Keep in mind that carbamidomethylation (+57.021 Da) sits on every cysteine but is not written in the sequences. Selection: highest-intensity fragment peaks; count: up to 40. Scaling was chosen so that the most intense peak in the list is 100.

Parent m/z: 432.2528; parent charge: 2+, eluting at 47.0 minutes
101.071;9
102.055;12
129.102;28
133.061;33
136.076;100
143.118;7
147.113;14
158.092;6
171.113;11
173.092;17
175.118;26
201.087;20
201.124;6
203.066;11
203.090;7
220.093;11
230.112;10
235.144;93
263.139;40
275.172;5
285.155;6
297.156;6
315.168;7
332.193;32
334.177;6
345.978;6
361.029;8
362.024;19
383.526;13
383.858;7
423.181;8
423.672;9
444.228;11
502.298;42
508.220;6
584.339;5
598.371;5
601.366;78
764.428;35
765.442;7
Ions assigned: {"y1 +K": 147.113, "y2 +Q": 275.172, "y3 +G": 332.193, "y5 +AV": 502.298, "y6 +V": 601.366, "y7 +Y": 764.428, "b2 +VY": 263.139, "y1-H2O": 129.102, "y3-NH3": 315.168, "y6-NH3": 584.339, "a2": 235.144, "int(VA-CO)": 143.118, "int(VA)": 171.113, "int(VGQ)": 285.155, "int(YVA)": 334.177, "imm. Q": 101.071, "imm. Y": 136.076}
First choice: VYVAVGQK (prob. 0.99)
Elemental formula: C40H66N10O11 | Mass error: -0.2 ppm | Matched intensity: 66% | Bonds covered: 6 of 7 | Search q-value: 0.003 | Neutral mass: 862.491 Da | Peptide ends: one end was not made by the enzyme

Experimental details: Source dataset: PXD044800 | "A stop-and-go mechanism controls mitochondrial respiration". The sample is from Saccharomyces cerevisiae. Sample conditions: material: mitochondria. The proteins underwent trypsin digestion. Measured on Orbitrap Exploris 480.